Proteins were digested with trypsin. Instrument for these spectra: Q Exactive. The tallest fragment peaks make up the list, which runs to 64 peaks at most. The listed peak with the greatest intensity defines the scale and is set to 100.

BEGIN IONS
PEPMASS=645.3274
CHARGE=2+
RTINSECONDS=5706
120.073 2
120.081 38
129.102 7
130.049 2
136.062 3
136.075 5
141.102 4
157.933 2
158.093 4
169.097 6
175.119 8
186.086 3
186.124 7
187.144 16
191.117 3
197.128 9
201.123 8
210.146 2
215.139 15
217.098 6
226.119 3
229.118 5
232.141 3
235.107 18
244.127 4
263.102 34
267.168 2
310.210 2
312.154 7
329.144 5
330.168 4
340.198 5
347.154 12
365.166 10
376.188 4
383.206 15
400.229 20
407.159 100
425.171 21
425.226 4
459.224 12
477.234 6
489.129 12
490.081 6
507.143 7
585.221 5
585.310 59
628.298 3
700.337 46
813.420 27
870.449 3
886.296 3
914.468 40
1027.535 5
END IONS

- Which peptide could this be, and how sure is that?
  FDITIDGQPAGR
ID confidence: 99%
Also possible: none

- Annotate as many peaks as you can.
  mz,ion
175.119,y1
232.141,y2
400.229,y4
585.310,y6
700.337,y7
813.420,y8
914.468,y9
263.102,b2
376.188,b3
477.234,b4
158.093,y1-NH3
383.206,y4-NH3
459.224,b4-H2O
235.107,a2
141.102,int PA-CO
169.097,int PA
186.086,int GQ
187.144,int IT-CO
197.128,int IT-H2O
201.123,int DI-CO
215.139,int IT
226.119,int QP
229.118,int DI
312.154,int DIT-H2O
330.168,int DIT
120.081,Imm-F